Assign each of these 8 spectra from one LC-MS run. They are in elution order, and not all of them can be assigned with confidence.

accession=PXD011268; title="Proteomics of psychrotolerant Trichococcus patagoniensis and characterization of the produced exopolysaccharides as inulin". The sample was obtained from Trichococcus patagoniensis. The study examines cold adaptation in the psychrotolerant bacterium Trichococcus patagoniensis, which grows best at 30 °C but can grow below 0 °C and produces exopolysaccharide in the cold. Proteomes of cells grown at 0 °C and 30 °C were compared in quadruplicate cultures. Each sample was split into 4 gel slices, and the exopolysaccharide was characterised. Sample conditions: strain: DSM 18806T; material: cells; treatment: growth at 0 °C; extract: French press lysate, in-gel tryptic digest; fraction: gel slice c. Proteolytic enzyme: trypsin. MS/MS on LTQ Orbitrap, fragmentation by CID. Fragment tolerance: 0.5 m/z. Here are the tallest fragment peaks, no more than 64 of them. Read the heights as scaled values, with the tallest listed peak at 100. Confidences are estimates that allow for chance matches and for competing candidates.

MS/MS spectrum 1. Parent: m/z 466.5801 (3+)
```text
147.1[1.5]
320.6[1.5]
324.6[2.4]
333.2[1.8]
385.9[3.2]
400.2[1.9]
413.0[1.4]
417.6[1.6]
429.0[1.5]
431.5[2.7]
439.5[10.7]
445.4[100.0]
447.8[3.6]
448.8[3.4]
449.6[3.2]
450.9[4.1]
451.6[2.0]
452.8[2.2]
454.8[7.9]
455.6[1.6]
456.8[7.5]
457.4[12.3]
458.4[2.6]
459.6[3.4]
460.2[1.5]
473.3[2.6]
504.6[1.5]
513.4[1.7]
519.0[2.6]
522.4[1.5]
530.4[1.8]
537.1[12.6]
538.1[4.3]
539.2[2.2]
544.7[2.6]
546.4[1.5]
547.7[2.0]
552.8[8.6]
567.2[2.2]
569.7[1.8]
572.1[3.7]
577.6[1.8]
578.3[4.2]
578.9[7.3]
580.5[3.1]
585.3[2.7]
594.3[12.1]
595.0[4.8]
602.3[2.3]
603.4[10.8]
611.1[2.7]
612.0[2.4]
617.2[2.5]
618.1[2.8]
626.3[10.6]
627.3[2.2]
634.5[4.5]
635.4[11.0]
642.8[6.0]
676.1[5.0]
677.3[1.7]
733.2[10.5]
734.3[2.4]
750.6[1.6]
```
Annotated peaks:
y(5): 537.1
y(10)(2+): 578.3
y(11)(2+) +E: 642.8
b(5): 676.1
b(6) +G: 733.2
b(8)(2+) +KG: 459.6
b(10)(2+) +SV: 552.8
b(11)(2+) +M(ox): 626.3
y(5)+i: 538.1
b(5)+i: 677.3
b(6)+i: 734.3
Best hit: IERNYGKGSVM(ox)K [secure, 99%]
Mass error: +3.7 ppm
Neutral mass: 1396.718 Da

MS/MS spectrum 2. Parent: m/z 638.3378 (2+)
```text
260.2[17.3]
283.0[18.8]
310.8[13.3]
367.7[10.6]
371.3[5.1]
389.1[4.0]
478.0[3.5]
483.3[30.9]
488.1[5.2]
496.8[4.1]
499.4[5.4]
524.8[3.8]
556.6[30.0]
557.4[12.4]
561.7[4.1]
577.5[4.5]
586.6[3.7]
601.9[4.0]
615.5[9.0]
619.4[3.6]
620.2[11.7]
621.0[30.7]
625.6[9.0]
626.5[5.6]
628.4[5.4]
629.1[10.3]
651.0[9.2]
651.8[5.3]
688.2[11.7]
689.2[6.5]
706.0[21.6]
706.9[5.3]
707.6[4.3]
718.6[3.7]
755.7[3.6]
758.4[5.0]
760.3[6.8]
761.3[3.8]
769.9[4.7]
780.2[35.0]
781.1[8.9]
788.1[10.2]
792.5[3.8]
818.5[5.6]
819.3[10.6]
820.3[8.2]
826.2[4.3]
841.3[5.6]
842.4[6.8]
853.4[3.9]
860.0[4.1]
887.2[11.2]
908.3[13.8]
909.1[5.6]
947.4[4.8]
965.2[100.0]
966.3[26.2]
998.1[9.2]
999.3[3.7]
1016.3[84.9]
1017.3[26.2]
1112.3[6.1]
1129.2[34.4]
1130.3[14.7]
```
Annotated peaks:
y(2) +IK: 260.2
y(3) +E: 389.1
y(4) +V: 488.1
y(5) +Y: 651.0
y(6) +E: 780.2
y(7) +K: 908.3
y(8) +G: 965.2
y(8)(2+): 483.3
y(9)(2+) +F: 556.6
b(2) +YF: 310.8
b(3) +G: 367.7
b(6) +KEY: 788.1
b(7) +V: 887.2
b(8) +E: 1016.3
b(9) +I: 1129.2
y(8)-H2O: 947.4
b(4)-H2O: 478.0
b(8)-H2O: 998.1
a(2): 283.0
prec-H2O(2+): 629.1
y(6)+i: 781.1
y(8)+i: 966.3
b(8)+i: 1017.3
b(9)+i: 1130.3
Best hit: YFGKEYVEIK [secure, 99%]
Mass error: +5.0 ppm
Neutral mass: 1274.661 Da

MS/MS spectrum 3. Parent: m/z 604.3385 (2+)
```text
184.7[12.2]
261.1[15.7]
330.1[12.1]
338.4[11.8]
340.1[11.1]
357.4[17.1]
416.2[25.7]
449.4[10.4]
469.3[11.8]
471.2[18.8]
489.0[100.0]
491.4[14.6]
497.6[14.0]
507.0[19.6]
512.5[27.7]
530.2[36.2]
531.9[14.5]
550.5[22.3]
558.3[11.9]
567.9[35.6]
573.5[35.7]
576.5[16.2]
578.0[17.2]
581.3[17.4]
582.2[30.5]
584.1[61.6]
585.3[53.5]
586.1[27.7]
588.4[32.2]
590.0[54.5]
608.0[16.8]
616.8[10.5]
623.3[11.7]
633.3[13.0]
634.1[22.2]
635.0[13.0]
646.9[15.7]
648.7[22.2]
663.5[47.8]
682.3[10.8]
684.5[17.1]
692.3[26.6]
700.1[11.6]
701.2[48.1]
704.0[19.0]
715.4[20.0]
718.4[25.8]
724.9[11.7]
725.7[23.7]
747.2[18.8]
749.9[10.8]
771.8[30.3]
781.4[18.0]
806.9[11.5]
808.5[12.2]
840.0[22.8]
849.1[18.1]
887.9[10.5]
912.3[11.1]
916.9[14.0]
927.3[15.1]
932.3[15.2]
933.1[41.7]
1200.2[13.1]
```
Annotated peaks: nothing assigned
Best hit: not identified
Neutral mass: 1206.662 Da

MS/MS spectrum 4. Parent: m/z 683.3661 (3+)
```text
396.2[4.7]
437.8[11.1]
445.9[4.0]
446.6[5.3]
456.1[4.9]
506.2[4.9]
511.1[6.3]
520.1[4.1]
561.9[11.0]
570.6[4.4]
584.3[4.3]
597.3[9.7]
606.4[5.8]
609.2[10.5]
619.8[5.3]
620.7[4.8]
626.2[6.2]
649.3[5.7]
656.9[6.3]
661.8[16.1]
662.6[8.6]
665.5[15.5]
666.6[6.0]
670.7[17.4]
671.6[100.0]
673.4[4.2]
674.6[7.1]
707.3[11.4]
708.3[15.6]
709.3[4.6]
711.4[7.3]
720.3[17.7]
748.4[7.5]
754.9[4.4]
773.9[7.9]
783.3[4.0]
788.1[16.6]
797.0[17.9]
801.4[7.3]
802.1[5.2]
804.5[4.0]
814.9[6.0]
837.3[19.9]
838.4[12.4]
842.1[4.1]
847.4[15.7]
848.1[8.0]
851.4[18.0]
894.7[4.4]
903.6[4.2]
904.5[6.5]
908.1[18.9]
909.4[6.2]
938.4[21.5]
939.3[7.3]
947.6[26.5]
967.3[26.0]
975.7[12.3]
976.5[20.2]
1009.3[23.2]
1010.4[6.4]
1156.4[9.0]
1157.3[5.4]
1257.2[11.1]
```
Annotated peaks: nothing assigned
Best hit: none found
Neutral mass: 2047.076 Da

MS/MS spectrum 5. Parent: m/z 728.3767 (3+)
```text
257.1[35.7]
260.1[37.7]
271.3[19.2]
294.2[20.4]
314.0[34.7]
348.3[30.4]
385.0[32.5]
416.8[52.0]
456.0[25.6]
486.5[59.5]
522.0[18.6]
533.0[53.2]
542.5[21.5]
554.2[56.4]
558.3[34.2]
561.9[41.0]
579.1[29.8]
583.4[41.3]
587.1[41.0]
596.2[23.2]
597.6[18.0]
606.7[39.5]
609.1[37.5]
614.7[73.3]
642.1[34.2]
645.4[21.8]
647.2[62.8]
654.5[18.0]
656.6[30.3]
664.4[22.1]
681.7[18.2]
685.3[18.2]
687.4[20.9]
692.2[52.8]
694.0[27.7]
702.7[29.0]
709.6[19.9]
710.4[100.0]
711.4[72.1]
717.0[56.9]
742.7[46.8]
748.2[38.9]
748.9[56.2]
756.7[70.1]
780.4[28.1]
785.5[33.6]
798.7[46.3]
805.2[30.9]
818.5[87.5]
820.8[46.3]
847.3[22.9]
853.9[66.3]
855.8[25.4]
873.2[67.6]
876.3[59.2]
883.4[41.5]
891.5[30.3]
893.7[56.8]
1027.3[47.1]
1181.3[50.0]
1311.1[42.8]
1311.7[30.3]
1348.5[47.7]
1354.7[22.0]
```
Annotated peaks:
y(5): 587.1
y(5)(2+): 294.2
y(9)(2+): 486.5
y(11)(2+) +QE: 614.7
b(5): 596.2
b(9)(2+): 542.5
b(10)(2+) +E: 606.7
b(11) +V: 1311.7
b(11)(2+): 656.6
b(13)(2+) +LA: 748.2
b(14)(2+) +T: 798.7
b(15)-H2O(2+): 818.5
Best hit: FTLYAM(ox)PDQEVLATGIIER [probable, 90%]
Mass error: +4.7 ppm
Neutral mass: 2182.108 Da

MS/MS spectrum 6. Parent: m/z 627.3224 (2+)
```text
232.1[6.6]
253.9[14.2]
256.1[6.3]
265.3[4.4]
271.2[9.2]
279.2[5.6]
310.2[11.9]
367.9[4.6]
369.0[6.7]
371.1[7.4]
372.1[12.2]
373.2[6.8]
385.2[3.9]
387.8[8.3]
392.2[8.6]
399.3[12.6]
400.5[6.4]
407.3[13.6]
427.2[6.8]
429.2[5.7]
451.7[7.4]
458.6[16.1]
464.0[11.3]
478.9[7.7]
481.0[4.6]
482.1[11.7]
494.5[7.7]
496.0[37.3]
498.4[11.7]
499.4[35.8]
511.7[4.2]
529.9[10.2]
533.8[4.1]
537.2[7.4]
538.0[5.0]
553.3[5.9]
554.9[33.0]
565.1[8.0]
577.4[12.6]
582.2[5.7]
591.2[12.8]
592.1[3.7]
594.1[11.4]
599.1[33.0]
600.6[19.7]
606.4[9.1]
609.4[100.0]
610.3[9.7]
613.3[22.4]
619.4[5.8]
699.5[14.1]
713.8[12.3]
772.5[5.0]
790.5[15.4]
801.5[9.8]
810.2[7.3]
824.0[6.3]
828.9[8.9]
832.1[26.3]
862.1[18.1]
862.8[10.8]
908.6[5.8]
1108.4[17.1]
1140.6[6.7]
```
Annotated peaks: nothing assigned
Best hit: no reliable match
Neutral mass: 1252.630 Da

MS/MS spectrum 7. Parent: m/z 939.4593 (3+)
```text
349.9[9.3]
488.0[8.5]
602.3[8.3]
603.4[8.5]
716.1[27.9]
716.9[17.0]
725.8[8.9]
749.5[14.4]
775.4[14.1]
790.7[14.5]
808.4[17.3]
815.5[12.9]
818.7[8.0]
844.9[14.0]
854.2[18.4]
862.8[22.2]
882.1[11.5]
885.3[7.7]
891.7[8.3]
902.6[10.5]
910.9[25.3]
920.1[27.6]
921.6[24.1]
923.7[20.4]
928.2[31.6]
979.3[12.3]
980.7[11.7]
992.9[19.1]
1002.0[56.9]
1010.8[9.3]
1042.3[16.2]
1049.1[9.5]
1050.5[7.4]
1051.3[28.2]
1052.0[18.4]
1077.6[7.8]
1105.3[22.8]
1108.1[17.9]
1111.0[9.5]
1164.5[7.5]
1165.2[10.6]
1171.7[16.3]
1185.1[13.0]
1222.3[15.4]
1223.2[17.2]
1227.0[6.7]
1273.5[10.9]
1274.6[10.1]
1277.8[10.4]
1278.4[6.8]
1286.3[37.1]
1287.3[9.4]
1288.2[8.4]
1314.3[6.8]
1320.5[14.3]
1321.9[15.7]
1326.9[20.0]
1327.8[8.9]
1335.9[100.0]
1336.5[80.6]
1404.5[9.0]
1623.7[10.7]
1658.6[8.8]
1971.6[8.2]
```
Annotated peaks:
y(6): 602.3
y(8) +VN: 815.5
y(11) +ADY: 1164.5
y(16)(2+): 885.3
b(15)(2+): 862.8
b(16)(2+) +D: 920.1
b(17)(2+) +Y: 1002.0
b(18)(2+) +V: 1051.3
b(19)(2+) +N: 1108.1
b(20)(2+) +N: 1165.2
b(22)(2+) +GG: 1222.3
b(23)(2+) +Q: 1286.3
b(24)(2+) +V: 1335.9
y(20)-H2O(2+): 1111.0
y(22)-NH3(2+): 1227.0
b(16)-H2O(2+): 910.9
Best hit: EFAETNNLKTLEDFADYVNNGGQVK [probable, 90%]
Mass error: +9.2 ppm
Neutral mass: 2815.356 Da

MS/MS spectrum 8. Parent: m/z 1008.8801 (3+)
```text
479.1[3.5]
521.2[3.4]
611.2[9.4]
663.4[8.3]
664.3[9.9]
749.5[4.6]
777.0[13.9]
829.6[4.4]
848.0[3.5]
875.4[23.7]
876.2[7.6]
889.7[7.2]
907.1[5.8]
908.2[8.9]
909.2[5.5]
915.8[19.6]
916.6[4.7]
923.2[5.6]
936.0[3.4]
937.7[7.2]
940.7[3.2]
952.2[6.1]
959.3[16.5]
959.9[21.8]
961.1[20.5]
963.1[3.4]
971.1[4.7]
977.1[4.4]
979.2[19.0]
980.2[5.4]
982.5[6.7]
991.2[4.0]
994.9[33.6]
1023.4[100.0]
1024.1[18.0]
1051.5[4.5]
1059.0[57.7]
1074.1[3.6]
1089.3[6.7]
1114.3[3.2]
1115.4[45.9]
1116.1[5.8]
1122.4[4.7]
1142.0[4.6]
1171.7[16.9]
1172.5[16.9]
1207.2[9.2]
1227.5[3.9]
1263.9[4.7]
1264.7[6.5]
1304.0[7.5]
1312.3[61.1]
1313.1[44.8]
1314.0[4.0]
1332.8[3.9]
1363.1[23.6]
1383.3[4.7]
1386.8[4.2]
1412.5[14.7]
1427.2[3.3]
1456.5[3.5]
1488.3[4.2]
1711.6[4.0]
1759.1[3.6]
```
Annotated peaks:
y(11): 1122.4
y(17)(2+): 915.8
y(18)(2+) +S: 959.3
y(19)(2+) +A: 994.9
y(19)(3+): 663.4
y(20)(2+) +G: 1023.4
y(21)(2+) +A: 1059.0
y(22)(2+) +I: 1115.4
y(23)(2+) +L: 1171.7
y(24)(2+) +A: 1207.2
y(25)(2+) +I: 1263.9
y(26)(2+) +P: 1312.3
y(26)(3+): 875.4
y(27)(2+) +T: 1363.1
y(28)(2+) +V: 1412.5
b(9): 908.2
b(10) +A: 979.2
b(26)(2+): 1332.8
b(7)-H2O: 664.3
b(8)-H2O: 777.0
b(12)-H2O: 1089.3
b(6) or y(12)(2+): 611.2
b(9)+i: 909.2
b(10)+i: 980.2
Best hit: ISVTPIALIAGASDDTDYVAYAKTLDAAAK [probable, 90%]
Mass error: +15.9 ppm
Neutral mass: 3023.618 Da